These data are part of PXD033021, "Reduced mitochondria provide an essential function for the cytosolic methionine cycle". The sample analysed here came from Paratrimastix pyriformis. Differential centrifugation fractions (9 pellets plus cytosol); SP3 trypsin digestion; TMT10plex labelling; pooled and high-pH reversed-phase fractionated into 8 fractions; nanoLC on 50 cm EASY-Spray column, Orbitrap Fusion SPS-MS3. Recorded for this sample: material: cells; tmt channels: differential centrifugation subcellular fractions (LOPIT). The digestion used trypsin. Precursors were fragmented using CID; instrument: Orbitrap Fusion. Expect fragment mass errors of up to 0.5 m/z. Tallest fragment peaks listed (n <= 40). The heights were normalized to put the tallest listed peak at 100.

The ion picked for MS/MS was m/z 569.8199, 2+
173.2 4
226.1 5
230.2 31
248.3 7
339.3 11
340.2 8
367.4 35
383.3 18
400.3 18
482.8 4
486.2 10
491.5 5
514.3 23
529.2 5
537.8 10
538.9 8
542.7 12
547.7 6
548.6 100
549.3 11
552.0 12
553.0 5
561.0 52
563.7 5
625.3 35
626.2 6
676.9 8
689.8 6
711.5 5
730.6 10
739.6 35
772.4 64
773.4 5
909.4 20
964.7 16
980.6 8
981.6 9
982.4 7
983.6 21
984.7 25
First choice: (+229.16)-HFGPAPGAR
Probability: 95%
Monoisotopic mass: 1137.6246 Da; Bond coverage: 4 of 8; Protein's organism: Paratrimastix pyriformis
Matched peaks: 339.3: a1, 367.4: b1, 383.3: y4-NH3, 400.3: y4, 486.2: a2, 514.3: b2, 561.0: prec-H2O++, 625.3: y7, 626.2: y7 M+1, 711.5: a5, 739.6: b5, 772.4: y8, 773.4: y8 M+1, 964.7: b8